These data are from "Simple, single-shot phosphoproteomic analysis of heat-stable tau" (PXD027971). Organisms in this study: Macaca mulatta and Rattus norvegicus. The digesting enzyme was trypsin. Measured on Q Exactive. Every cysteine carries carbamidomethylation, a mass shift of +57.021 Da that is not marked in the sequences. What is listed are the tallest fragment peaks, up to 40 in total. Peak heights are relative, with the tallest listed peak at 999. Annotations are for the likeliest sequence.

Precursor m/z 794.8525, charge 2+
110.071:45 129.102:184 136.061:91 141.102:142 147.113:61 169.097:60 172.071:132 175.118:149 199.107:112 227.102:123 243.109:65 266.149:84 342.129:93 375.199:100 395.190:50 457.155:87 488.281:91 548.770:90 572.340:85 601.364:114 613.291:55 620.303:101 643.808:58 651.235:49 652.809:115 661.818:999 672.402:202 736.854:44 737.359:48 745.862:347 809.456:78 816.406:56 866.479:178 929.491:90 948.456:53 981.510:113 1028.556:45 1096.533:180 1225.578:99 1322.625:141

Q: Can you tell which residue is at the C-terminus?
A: Residue: arginine (R).

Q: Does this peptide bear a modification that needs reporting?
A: Yes, the peptide bears phosphorylation on S1.

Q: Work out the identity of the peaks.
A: y1 175.118, y3 375.199, y4 488.281, y5 601.364, y6 672.402, y7 809.456, y8 866.479, y9 981.510, y10 1096.533, y10^2 548.770, y11 1225.578, y11^2 613.291, y12 1322.625, y12^2 661.818, y12-H2O^2 652.809, b2-H3PO4 169.097, b3-H3PO4 266.149, b4-H3PO4 395.190, precursor-H3PO4^2 745.862, PE-CO internal 199.107, PE internal 227.102, PED internal 342.129, PEDD internal 457.155, PEDDGH internal 651.235, immonium H 110.071

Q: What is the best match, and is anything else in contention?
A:
1. S[+79.9663]VPEDDGHALLAER: 99%

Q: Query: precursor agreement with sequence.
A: Theoretical m/z 794.8538; mass error -1.6 ppm.

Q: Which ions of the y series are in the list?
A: y1, y3, y4, y5, y6, y7, y8, y9, y10, y11 and y12.

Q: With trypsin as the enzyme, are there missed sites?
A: None.